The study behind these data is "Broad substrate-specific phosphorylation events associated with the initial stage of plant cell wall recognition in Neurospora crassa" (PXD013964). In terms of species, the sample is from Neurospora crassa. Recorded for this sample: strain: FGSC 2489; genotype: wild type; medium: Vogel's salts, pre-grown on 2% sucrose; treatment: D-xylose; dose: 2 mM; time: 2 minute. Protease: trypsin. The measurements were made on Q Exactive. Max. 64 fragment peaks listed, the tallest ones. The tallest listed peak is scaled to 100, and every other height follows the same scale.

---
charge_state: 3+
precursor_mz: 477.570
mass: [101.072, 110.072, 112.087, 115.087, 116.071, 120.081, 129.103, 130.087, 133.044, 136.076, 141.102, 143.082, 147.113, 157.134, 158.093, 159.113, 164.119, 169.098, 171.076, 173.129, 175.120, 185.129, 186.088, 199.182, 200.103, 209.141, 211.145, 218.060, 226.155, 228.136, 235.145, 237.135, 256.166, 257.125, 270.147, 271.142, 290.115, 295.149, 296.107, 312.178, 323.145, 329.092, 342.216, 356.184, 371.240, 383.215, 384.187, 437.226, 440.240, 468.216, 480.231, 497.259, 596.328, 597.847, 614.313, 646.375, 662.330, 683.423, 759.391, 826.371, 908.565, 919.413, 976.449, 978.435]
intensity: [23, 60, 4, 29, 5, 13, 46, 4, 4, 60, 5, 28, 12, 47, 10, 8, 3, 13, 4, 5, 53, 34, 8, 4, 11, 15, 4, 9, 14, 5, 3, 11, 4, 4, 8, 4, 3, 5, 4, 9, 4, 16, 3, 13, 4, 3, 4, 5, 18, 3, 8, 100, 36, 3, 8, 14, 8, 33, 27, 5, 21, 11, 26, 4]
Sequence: LAAAQGC[+57.0215]YVGGAHR 0.99
Modifications: carbamidomethylation on C7
Chemical formula: C60H95N21O18S
Theoretical neutral mass: 1429.6885 Da
Matched intensity: 66%
Bond coverage: 11 of 13
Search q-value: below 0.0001
Protein: Tyrosine--tRNA ligase, mitochondrial (cyt-18, P12063)
Residues: 488-501
Measured neutral mass: 1429.688 Da
Fragment annotation:
497.259,y_5
136.076,immonium Y
110.072,immonium H
175.120,y_1
157.134,a_2
596.328,y_6
185.129,b_2
115.087,internal-AA-CO
143.082,internal-AA
759.391,y_7
976.449,y_9
101.072,immonium Q
440.240,y_4
200.103,internal-AQ
919.413,y_8
158.093,y_1-NH3
312.178,y_2
218.060,internal-GC[+57.0215]
480.231,y_5-NH3
186.088,internal-QG
295.149,y_2-NH3
133.044,immonium C(cam)
323.145,internal-GGAH
256.166,b_3
112.087,immonium R-NH3
271.142,internal-AAQ
257.125,internal-AQG
383.215,y_3